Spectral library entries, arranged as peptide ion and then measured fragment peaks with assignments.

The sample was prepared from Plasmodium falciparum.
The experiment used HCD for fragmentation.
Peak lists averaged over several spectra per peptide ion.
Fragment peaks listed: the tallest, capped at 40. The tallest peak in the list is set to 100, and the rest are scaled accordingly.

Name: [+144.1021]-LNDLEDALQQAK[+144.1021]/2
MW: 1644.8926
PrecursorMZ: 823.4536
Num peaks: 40
102.055 18 imm E
110.072 62
129.103 26
136.076 64
143.118 16
145.109 66 tag ion
175.108 17
175.119 27
226.083 15
228.135 15
230.199 15 a1
244.094 22
244.179 16
246.146 18
247.109 21
258.194 22 b1
265.120 22
284.173 16
291.216 100 y1
357.264 16
362.254 30 y2
372.238 15 b2
404.300 14
487.266 93 b3
490.313 14 y3
516.282 21
588.314 15
600.352 25 b4
601.347 17 y4-NH3
618.372 15 y4
629.368 21
690.341 31
802.495 21 y6
803.426 29
806.386 21
844.421 28 b6
915.459 25 b7
917.526 19 y7
1035.518 19
1064.594 17
Reliability: 0.99

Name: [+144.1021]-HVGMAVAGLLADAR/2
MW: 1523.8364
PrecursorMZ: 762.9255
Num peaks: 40
135.074 30
136.076 27
145.109 34 tag ion
158.092 22 y1-NH3
175.119 36 y1
179.064 25
183.112 14
229.130 18 y2-NH3
246.156 61 y2
291.214 100
378.248 16
406.242 21
437.241 17
439.266 17
459.268 19
516.278 40
541.307 17 a4
545.304 15 y5
565.297 21
569.299 30 b4
585.335 16
590.363 22
613.329 21
619.366 15
626.327 22
627.324 22
632.338 45
640.333 44 b5
703.375 14
715.411 25 y7
739.406 18 b6
752.909 14
753.408 19
786.446 33 y8
823.468 14
872.428 21
885.518 24 y9
899.497 21
956.554 28 y10
1144.613 23 y12
Reliability: 0.99

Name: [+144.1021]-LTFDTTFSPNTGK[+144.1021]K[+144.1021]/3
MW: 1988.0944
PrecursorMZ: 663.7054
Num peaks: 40
110.072 25
136.076 15
145.109 28 tag ion
156.077 100
169.098 9
175.108 11
258.194 10 b1
259.152 9
269.161 28
272.161 8
273.167 10
291.216 25 y1
298.140 13
420.169 13
441.259 9
466.793 47 y6++
477.246 20
510.309 18 y7++
512.764 20
533.252 16
620.435 10 y3
621.338 24 b4
631.282 25
646.323 9
657.706 11 parent-H2O+++
684.892 9 y10++
685.391 9 y10++ iso1
702.319 52
704.382 10 b5-H2O
721.482 11 y4
787.409 12
805.423 24 b6-H2O
815.403 34
823.433 11 b6
835.528 9 y5
923.005 14
932.580 38 y6
943.463 49
1019.611 15 y7
1056.549 16
Reliability: 0.99

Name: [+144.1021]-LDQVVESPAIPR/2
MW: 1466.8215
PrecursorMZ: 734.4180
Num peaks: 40
110.071 25
136.076 17
140.082 6
145.108 51 tag ion
145.113 6
158.093 6 y1-NH3
169.097 7 internal PA
175.119 21 y1
230.198 16 a1
244.093 7 internal DQ
255.146 34 y2-NH3
256.129 9 internal SPA
258.194 21 b1
272.172 46 y2
291.215 22
343.162 5 internal DQV
373.221 80 b2
385.257 6 y3
390.248 14
404.300 7
473.285 20 a3
501.280 100 b3
553.347 35 y5
572.354 24 a4
600.349 71 b4
640.379 72 y6
699.417 24 b5
725.416 5 parent-H2O++
725.910 10 parent-NH3++
751.411 5 y7-H2O
769.422 45 y7
828.461 17 b6
868.490 81 y8
897.482 6 b7-H2O
915.492 11 b7
967.559 34 y9
1078.594 14 y10-NH3
1095.617 31 y10
1210.644 36 y11
1323.729 31
Reliability: 0.99